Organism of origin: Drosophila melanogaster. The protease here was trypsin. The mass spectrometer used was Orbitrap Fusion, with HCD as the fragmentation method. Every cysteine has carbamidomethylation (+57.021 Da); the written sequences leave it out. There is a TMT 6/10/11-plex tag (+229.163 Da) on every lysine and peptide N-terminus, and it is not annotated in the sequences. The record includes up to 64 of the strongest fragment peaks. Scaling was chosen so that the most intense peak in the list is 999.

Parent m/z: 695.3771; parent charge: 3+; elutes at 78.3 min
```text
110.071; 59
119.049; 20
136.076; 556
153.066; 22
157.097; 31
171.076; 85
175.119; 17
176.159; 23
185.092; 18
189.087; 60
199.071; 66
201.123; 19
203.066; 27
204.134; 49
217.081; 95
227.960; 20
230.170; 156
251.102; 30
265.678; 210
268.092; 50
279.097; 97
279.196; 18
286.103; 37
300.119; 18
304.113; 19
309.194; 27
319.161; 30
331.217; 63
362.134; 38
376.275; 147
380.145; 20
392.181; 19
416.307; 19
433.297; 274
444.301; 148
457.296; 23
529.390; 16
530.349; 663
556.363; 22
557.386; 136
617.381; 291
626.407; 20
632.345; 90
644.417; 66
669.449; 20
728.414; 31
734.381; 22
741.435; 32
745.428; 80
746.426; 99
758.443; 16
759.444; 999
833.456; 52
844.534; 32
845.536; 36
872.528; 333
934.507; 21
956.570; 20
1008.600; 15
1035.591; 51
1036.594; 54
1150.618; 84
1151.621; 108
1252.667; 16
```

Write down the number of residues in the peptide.
Residue count: 15.

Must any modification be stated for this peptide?
No, none.

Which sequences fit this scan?
1. TLLSDIYDTSESPGK, very strong

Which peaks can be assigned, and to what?
mz,ion
136.076,imm. Y
157.097,int(SP-CO)
171.076,int(TS-H2O)
185.092,int(SP)
189.087,int(TS)
199.071,int(DT-H2O)
201.123,int(LS)
203.066,int(SD)
217.081,int(DT)
230.170,cleaved tag
251.102,int(YD-CO)
265.678,y3^2
279.097,int(YD)
286.103,int(DTS-H2O)
304.113,int(DTS)
309.194,y4^2
331.217,b1
362.134,int(YDT-H2O)
376.275,y1
380.145,int(YDT)
392.181,int(DIY)
416.307,a2
433.297,y2
444.301,b2
529.390,a3
530.349,y3
557.386,b3
617.381,y4
626.407,b4-H2O
644.417,b4
728.414,y5-H2O
741.435,b5-H2O
746.426,y5
759.444,b5
833.456,y6
844.534,a6
872.528,b6
934.507,y7
1035.591,b7
1036.594,b7 13C
1150.618,b8
1151.621,b8 13C

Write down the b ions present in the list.
b1, b2, b3, b4, b5, b6, b7 and b8.

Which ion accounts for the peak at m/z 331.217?
Assignment for m/z 331.217: b1, i.e. the first residue (T), charge 1+.

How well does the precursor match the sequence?
The calculated m/z comes out at 695.3770, for an error of +0.2 ppm.

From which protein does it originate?
ATP-dependent RNA helicase p62 (Rm62, P19109), residues 518 to 532; number of other genes with the same peptide: 1.